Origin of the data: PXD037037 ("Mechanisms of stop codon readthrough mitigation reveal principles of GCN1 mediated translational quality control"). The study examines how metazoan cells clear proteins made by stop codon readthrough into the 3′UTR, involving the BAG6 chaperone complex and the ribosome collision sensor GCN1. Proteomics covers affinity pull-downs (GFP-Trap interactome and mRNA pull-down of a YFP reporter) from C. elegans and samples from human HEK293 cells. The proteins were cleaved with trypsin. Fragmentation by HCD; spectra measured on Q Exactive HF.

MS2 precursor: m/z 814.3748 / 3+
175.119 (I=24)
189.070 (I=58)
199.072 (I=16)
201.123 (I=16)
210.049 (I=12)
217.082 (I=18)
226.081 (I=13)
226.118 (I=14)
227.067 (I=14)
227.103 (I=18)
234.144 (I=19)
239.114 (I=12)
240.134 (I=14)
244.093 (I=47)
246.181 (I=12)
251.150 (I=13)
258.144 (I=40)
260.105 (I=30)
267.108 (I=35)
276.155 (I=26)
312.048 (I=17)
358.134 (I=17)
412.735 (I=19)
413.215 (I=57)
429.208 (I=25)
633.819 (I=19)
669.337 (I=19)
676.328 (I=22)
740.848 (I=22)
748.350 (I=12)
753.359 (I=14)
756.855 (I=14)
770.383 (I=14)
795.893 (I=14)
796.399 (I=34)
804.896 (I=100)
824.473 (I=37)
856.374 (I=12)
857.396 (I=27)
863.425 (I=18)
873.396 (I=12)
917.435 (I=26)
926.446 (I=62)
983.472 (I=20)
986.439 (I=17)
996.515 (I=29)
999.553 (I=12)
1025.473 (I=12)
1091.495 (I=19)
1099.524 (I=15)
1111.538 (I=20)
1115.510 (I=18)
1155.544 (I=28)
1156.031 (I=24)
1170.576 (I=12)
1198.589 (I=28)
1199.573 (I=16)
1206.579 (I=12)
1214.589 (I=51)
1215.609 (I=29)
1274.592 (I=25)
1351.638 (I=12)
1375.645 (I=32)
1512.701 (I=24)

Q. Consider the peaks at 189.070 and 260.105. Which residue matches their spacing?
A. Between the peaks lies a gap of 71.035, matching alanine (A), for which the residue mass is 71.037.

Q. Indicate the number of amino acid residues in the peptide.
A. Length: 22 residues.

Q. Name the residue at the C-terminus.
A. Lysine, written K.

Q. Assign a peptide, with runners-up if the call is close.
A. MGASENPELHTYDGDYRGTISK
ID confidence: secure

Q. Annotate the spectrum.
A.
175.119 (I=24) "n/a"
189.070 (I=58) "b2+"
199.072 (I=16) "n/a"
201.123 (I=16) "n/a"
210.049 (I=12) "n/a"
217.082 (I=18) "n/a"
226.081 (I=13) "n/a"
226.118 (I=14) "n/a"
227.067 (I=14) "n/a"
227.103 (I=18) "n/a"
234.144 (I=19) "y2+"
239.114 (I=12) "n/a"
240.134 (I=14) "n/a"
244.093 (I=47) "n/a"
246.181 (I=12) "n/a"
251.150 (I=13) "n/a"
258.144 (I=40) "n/a"
260.105 (I=30) "b3+"
267.108 (I=35) "n/a"
276.155 (I=26) "n/a"
312.048 (I=17) "n/a"
358.134 (I=17) "n/a"
412.735 (I=19) "y7++"
413.215 (I=57) "n/a"
429.208 (I=25) "n/a"
633.819 (I=19) "n/a"
669.337 (I=19) "n/a"
676.328 (I=22) "n/a"
740.848 (I=22) "n/a"
748.350 (I=12) "y13-NH3++"
753.359 (I=14) "n/a"
756.855 (I=14) "y13++"
770.383 (I=14) "n/a"
795.893 (I=14) "n/a"
796.399 (I=34) "n/a"
804.896 (I=100) "y14-NH3++"
824.473 (I=37) "y7+"
856.374 (I=12) "n/a"
857.396 (I=27) "n/a"
863.425 (I=18) "n/a"
873.396 (I=12) "n/a"
917.435 (I=26) "y16-H2O++"
926.446 (I=62) "y16++"
983.472 (I=20) "y17++"
986.439 (I=17) "n/a"
996.515 (I=29) "y9+"
999.553 (I=12) "n/a"
1025.473 (I=12) "n/a"
1091.495 (I=19) "y19++"
1099.524 (I=15) "n/a"
1111.538 (I=20) "y10+"
1115.510 (I=18) "n/a"
1155.544 (I=28) "y21++"
1156.031 (I=24) "n/a"
1170.576 (I=12) "n/a"
1198.589 (I=28) "n/a"
1199.573 (I=16) "n/a"
1206.579 (I=12) "n/a"
1214.589 (I=51) "n/a"
1215.609 (I=29) "n/a"
1274.592 (I=25) "y11+"
1351.638 (I=12) "n/a"
1375.645 (I=32) "y12+"
1512.701 (I=24) "y13+"

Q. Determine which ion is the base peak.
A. Ion: y14-NH3++. m/z: 804.896. Corresponds to the last 14 residues (LHTYDGDYRGTISK), charge 2+ after loss of ammonia.